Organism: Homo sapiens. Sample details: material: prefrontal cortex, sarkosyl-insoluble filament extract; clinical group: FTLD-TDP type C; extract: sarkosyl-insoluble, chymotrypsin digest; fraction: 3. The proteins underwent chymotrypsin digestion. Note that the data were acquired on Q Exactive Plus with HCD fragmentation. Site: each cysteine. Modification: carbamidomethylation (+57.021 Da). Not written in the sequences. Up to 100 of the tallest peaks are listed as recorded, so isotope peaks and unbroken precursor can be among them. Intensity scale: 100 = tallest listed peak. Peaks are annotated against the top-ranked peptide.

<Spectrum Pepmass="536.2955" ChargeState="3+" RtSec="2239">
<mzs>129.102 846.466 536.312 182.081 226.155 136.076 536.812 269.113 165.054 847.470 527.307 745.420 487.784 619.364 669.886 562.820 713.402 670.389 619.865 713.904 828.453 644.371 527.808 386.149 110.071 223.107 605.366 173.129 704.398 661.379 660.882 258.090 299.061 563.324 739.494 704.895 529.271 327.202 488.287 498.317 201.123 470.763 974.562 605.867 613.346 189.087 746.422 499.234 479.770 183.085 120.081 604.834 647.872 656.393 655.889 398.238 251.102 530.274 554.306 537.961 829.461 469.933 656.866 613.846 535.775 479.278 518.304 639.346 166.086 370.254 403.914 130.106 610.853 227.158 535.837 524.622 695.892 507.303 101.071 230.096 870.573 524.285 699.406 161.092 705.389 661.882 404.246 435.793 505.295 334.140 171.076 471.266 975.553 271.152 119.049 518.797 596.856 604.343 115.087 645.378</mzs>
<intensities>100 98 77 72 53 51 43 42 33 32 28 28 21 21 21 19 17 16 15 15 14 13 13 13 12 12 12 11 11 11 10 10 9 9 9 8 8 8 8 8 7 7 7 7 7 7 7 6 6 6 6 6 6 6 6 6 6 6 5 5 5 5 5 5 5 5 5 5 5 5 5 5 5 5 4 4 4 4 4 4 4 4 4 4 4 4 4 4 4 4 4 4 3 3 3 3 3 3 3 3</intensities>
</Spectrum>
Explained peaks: y_1 182.08 | y_2 269.11 | b_2 271.15 | b_4 498.32 | b_6 739.49 | b_6++ 370.25 | b_9++ 562.82 | b_10++ 619.36 | b_11++ 669.89 | b_12++ 713.40 | y_2-H2O 251.10 | b_9-NH3++ 554.31 | b_10-NH3++ 610.85 | b_11-H2O++ 660.88 | b_11-NH3++ 661.38 | b_12-H2O++ 704.40 | int PCQ 386.15 | int LPCQ 499.23 | immonium Q 101.07 | immonium Y 136.08 | y_1 isotope 183.09 | b_9++ isotope 563.32 | b_10++ isotope 619.87 | b_11-NH3++ isotope 661.88 | b_11++ isotope 670.39 | b_12-H2O++ isotope 704.90 | b_12++ isotope 713.90
Top candidate: NRVKKLPCQITSY
Conf.: secure
PTMs: only the fixed ones; Molecular formula: C70H119N21O20S; Calculated mass: 1605.8661 Da; Matched intensity: 32%; Bond coverage: 7 of 12; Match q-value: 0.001; Protein: Phosphatidylserine lipase ABHD16A (ABHD16A, O95870); Position in protein: 198-210; Species: Homo sapiens